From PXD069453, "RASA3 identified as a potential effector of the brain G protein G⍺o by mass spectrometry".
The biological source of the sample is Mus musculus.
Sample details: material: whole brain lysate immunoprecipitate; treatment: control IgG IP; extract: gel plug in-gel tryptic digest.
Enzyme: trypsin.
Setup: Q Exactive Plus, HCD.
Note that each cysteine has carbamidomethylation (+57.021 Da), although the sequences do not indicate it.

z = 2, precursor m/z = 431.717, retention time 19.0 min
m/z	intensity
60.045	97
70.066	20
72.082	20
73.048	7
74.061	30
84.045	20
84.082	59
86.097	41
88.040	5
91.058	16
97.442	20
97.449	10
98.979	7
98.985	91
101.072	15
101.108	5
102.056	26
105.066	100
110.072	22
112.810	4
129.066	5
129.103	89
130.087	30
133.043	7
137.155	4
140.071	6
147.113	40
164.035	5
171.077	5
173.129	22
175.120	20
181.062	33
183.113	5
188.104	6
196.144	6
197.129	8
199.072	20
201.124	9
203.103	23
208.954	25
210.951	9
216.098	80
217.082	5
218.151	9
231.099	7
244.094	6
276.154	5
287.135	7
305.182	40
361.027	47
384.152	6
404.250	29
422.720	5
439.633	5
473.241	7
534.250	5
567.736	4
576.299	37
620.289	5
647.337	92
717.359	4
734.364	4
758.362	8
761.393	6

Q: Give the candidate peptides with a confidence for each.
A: SQAGDVSAK
Certainty: confident
Not ruled out: none close

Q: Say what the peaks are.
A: 147.113 -> y1 | 218.151 -> y2 | 305.182 -> y3 | 404.250 -> y4 | 576.299 -> y6 | 647.337 -> y7 | 216.098 -> b2 | 287.135 -> b3 | 129.103 -> y1-H2O | 130.087 -> y1-NH3 | 201.124 -> y2-NH3 | 758.362 -> y8-NH3 | 199.072 -> b2-NH3 | 60.045 -> a1 | 188.104 -> a2 | 244.094 -> int(AGD) | 72.082 -> imm V | 84.045 -> imm Q-NH3 | 84.082 -> imm K-NH3 | 88.040 -> imm D | 101.072 -> imm Q | 101.108 -> imm K

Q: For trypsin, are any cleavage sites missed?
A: No missed sites.

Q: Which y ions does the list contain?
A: y1, y2, y3, y4, y6 and y7.

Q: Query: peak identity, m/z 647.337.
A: The ion y7 accounts for m/z 647.337: the last 7 residues (AGDVSAK), charge 1+.

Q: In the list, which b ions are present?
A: b2 and b3.